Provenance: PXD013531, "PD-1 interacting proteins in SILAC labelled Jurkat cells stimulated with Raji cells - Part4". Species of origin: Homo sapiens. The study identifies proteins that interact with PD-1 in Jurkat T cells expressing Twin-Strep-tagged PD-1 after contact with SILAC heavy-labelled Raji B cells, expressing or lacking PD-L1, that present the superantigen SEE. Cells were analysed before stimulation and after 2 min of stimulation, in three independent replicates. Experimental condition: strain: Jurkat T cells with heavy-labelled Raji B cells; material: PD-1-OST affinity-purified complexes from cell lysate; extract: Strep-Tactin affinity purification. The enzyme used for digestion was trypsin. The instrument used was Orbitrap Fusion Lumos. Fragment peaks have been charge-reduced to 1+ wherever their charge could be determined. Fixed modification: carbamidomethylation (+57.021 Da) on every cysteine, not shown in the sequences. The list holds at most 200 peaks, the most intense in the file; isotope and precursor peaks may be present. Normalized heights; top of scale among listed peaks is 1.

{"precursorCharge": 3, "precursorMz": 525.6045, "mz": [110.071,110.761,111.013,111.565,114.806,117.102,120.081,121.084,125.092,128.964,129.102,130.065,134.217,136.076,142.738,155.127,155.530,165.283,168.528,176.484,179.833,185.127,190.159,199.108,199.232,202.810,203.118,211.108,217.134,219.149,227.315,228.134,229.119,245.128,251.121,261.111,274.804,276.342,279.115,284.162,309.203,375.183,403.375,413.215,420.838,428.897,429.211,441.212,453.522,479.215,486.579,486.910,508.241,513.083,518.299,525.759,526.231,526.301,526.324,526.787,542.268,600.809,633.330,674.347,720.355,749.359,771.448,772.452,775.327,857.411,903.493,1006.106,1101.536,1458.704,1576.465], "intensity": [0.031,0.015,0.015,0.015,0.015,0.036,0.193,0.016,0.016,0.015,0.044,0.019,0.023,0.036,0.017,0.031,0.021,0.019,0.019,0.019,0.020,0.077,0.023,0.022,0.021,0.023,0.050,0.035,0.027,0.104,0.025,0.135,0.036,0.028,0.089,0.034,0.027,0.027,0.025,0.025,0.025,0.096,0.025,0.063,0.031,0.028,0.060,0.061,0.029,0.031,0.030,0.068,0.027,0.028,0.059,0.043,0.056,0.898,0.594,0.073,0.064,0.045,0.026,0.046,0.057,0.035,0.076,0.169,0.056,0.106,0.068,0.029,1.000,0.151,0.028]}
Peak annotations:
185.13: y(1) +R(+10)
518.30: y(4) +LGY
633.33: y(5) +D
720.36: y(6) +S
857.41: y(7) +H
429.21: y(7)++
1101.54: y(9) +PF
600.81: y(10)++ +V
674.35: y(11)++ +F
228.13: b(2) +VQ
542.27: y(9)-H2O++
1458.70: y(12)-NH3
211.11: b(2)-NH3
217.13: internal PF-CO
229.12: internal DL
245.13: internal PF
110.07: imm. H
120.08: imm. F
136.08: imm. Y
121.08: imm. F M+1
Best hit: VQFVPFHSDLGYR(+10) - confident
Mods: a heavy SILAC label on R13
Theoretical neutral mass: 1573.7917 Da
Intensity explained: 39%
Bond coverage: 8 of 12
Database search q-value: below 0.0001
Organism: Homo sapiens
Precursor neutral mass: 1573.792 Da
Order taken from the database: V1-Q2, P5-F6, L10-Y12